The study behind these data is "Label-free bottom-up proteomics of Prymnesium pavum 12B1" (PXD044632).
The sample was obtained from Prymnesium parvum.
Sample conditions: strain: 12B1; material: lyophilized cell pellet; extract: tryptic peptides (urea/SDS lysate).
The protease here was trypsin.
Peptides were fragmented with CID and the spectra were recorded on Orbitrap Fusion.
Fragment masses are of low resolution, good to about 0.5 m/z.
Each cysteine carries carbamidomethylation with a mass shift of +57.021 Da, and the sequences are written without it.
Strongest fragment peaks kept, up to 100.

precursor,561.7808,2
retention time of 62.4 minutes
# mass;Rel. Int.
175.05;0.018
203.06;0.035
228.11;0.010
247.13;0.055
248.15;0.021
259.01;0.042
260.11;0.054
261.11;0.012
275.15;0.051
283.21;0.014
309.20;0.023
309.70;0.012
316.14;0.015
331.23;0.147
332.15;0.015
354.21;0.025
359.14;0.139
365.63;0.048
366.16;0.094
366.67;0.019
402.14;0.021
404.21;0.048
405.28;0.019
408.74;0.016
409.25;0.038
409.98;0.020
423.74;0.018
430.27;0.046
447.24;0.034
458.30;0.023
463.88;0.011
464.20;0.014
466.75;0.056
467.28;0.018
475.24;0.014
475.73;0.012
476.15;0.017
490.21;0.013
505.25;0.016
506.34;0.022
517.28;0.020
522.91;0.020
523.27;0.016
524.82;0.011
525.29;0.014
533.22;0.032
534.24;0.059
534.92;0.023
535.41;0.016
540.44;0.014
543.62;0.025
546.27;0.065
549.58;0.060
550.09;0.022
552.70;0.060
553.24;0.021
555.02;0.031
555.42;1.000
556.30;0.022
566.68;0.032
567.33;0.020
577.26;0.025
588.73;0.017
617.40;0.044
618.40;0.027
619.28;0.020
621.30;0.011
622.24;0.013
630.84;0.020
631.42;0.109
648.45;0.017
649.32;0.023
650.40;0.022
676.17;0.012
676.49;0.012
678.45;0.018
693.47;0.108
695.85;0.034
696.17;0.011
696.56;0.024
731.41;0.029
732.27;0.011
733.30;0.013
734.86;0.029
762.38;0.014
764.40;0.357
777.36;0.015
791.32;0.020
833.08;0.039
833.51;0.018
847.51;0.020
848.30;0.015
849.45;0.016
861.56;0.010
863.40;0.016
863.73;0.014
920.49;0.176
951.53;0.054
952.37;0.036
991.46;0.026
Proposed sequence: MAGVAFVDGQK 0.99
Elemental formula: C49H79N13O15S
Monoisotopic mass: 1121.5539 Da
Error: -6.1 ppm
Share of listed intensity explained: 28%
Backbone bonds with an ion: 8 of 10
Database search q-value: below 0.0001
Protein match: 3-hydroxyacyl-[acyl-carrier-protein] dehydratase (AB1Y20_014401, A0AB34IF45)
Organism: Prymnesium parvum
Neutral mass: 1121.547 Da
Fragment assignments:
203.06 → b2
260.11 → b3
275.15 → y2
331.23 → a4
359.14 → b4
447.24 → y4
546.27 → y5
577.26 → b6
693.47 → y6
764.40 → y7
920.49 → y9
991.46 → y10